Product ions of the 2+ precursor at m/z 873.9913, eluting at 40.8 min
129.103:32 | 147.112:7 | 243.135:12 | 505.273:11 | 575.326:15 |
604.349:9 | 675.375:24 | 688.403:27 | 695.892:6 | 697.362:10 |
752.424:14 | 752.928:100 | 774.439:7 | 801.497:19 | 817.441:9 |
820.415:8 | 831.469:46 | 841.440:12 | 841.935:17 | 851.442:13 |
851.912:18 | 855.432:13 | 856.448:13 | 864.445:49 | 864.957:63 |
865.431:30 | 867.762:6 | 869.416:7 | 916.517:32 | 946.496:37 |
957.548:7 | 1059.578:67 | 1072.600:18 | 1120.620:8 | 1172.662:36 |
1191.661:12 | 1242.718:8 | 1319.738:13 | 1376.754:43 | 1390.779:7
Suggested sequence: LEKGFILDGVAVSTAAR
Probability: 0.99
Chemical formula: C78H131N21O24; Monoisotopic mass: 1745.9676 Da; Precursor mass error: +0.3 ppm; Intensity explained: 60%; Bonds covered: 12 of 16; Order not fixed by the main ion series: S13-R17
Peak assignments: 505.273 = y5, 604.349 = y6, 675.375 = y7, 774.439 = y8, 831.469 = y9, 946.496 = y10, 1059.578 = y11, 1172.662 = y12, 1319.738 = y13, 1376.754 = y14, 752.928 = y15++, 817.441 = y16++, 243.135 = b2, 575.326 = b5, 688.403 = b6, 801.497 = b7, 916.517 = b8, 1072.600 = b10, 1242.718 = b12

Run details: Experimental condition: run type: standard. Fragmentation technique: HCD. Sample: chemically synthesised peptides.